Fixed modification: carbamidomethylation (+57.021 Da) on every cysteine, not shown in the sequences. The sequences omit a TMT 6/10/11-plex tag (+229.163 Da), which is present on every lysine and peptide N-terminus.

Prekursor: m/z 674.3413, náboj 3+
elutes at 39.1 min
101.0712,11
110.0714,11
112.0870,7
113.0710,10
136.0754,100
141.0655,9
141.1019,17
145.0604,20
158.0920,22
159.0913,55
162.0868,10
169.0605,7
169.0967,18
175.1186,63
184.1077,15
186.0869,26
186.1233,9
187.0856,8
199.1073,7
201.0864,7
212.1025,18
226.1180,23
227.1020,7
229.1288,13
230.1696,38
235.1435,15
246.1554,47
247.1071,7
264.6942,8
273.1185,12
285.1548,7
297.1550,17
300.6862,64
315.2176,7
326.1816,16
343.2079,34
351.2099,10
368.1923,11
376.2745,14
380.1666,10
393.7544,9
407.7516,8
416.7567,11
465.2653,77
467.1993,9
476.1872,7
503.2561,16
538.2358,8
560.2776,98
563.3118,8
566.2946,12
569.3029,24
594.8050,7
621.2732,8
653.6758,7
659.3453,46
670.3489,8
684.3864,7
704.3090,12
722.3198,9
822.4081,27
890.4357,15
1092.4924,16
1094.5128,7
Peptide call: RVDTLN[+0.9840]SDGYTPEPAR
ID confidence: 99%
Formula: C83[13C]4H138N23[15N]O31; Theoretical neutral mass: 2020.0064 Da; Mass error: -2.2 ppm; Backbone bonds with an ion: 11 of 15; Organism: Mus musculus; Precursor neutral mass: 2020.002 Da; Order not fixed by the main ion series: R1-D3, S7-D8, P12-E13
Identified fragments: 112.0870 imm R-NH3, 136.0754 imm Y, 141.1019 PA-CO internal, 158.0920 y1-NH3, 169.0967 PA internal, 175.1186 y1, 199.1073 TP internal, 227.1020 PE internal, 229.1288 y2-NH3, 230.1696 intact tag, 246.1554 y2, 285.1548 y5 2+, 300.6862 b3 2+, 326.1816 y3-NH3, 343.2079 y3, 351.2099 b4 2+, 407.7516 b5 2+, 465.2653 b6 2+, 538.2358 y10-NH3 2+, 566.2946 b8 2+, 569.3029 y5, 594.8050 b9 2+, 670.3489 y6, 684.3864 b4-NH3, 890.4357 y8, 1092.4924 y10

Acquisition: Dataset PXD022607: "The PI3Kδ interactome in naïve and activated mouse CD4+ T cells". Organism: Mus musculus. Digest: trypsin. Recorded with HCD fragmentation (instrument: Q Exactive Plus).